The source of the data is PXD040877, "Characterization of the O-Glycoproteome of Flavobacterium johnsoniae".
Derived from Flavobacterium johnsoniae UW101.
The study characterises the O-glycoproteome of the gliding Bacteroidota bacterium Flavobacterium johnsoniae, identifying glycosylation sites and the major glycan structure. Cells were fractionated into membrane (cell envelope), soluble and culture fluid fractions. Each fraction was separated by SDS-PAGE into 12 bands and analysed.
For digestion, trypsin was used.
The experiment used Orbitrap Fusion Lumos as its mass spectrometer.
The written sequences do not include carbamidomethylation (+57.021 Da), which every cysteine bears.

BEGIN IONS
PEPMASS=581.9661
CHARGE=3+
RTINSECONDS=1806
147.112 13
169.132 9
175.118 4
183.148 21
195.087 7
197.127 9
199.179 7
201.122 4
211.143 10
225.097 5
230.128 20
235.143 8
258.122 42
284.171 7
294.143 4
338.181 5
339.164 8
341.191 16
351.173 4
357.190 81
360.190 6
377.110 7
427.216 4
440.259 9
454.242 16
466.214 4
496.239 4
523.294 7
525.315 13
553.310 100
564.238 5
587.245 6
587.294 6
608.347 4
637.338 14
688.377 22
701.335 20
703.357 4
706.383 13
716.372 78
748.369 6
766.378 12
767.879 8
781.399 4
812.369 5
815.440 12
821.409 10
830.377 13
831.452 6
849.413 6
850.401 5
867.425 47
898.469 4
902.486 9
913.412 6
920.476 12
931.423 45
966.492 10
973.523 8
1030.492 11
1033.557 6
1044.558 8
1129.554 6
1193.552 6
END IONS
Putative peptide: (+26)-LASECLAAAKEEGAAVK [40%]
Precursor neutral mass: 1742.876 Da
Fragment annotation: 147.112: y1 +K, 703.357: y7, 831.452: y8 +K, 902.486: y9 +A, 973.523: y10 +A, 1044.558: y11 +A, 211.143: b2 +(+26)-LA, 427.216: b4 +SE, 587.245: b5 +C, 183.148: a2